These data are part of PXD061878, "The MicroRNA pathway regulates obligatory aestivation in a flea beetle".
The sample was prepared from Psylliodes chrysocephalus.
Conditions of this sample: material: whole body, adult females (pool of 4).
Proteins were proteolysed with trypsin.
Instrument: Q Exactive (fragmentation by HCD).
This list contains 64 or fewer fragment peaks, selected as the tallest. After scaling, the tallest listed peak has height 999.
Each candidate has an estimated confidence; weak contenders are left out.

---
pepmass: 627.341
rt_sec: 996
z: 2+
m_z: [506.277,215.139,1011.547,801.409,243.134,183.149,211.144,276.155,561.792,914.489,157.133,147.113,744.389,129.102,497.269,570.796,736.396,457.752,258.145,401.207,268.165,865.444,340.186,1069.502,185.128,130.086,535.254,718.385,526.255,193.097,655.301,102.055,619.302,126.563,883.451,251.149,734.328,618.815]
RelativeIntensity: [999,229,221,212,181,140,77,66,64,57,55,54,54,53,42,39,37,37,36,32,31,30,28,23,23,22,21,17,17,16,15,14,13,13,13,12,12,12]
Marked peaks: y1 +K (147.113); y2 +E (276.155); y6 (744.389); y7 +G (801.409); y7^2 (401.207); y8 +L (914.489); y8^2 (457.752); y9 +P (1011.547); y9^2 (506.277); y10^2 +E (570.796); b2 +LE (243.134); b3 +P (340.186); y1-H2O (129.102); y1-NH3 (130.086); y2-H2O (258.145); y9-H2O^2 (497.269); y10-H2O^2 (561.792); a2 (215.139); PL-CO internal (183.149); PL internal (211.144); PLG internal (268.165); E immonium (102.055)
Sequences that fit:
  LEPLGPNKEEK (99%)
Mods: none
Molecular formula: C55H92N14O19
Theoretical neutral mass: 1252.6663 Da
Share of listed intensity explained: 89%
Backbone bonds with an ion: 7 of 10
Organism: Psylliodes chrysocephalus
Residues the ladder does not order: P6-E9